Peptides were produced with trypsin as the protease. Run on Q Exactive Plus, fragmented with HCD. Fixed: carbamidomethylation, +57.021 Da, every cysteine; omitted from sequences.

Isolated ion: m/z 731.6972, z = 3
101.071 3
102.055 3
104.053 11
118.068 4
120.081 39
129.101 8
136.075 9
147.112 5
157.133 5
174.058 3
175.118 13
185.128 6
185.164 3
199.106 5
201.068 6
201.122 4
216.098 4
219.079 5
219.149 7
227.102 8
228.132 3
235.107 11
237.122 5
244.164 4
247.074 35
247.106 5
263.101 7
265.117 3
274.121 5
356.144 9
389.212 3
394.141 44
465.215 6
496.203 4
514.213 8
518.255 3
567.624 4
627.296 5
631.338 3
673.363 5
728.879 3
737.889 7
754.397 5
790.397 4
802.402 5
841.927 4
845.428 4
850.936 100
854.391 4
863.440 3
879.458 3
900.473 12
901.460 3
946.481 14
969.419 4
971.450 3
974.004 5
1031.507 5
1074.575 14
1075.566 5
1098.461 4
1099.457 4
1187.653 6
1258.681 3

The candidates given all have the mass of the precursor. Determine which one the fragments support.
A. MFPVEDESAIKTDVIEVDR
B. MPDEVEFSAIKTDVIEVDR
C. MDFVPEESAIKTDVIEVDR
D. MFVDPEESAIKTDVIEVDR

C = MDFVPEESAIKTDVIEVDR. How many b and y ions match? 12 for A, 11 for B, 18 for C and 14 for D.

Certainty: almost certain
Peaks accounted for:
| m/z | ion |
|---|---|
| 102.055 | imm(E) |
| 104.053 | imm(M) |
| 120.081 | imm(F) |
| 157.133 | internal AI-CO |
| 175.118 | y1 |
| 185.128 | internal AI |
| 199.106 | internal PE-CO |
| 219.079 | a2 |
| 227.102 | internal PE |
| 235.107 | internal DF-CO |
| 247.074 | b2 |
| 263.101 | internal DF |
| 356.144 | internal PEE |
| 389.212 | y3 |
| 394.141 | b3 |
| 514.213 | internal PEESA |
| 518.255 | y4 |
| 627.296 | internal PEESAI |
| 631.338 | y5 |
| 673.363 | y12(2+) |
| 728.879 | y13-H2O(2+) |
| 737.889 | y13(2+) |
| 802.402 | y14(2+) |
| 841.927 | y15-H2O(2+) |
| 845.428 | y7 |
| 850.936 | y15(2+) |
| 900.473 | y16(2+) |
| 946.481 | y8 |
| 974.004 | y17(2+) |
| 1031.507 | y18(2+) |
| 1074.575 | y9 |
| 1187.653 | y10 |
| 1258.681 | y11 |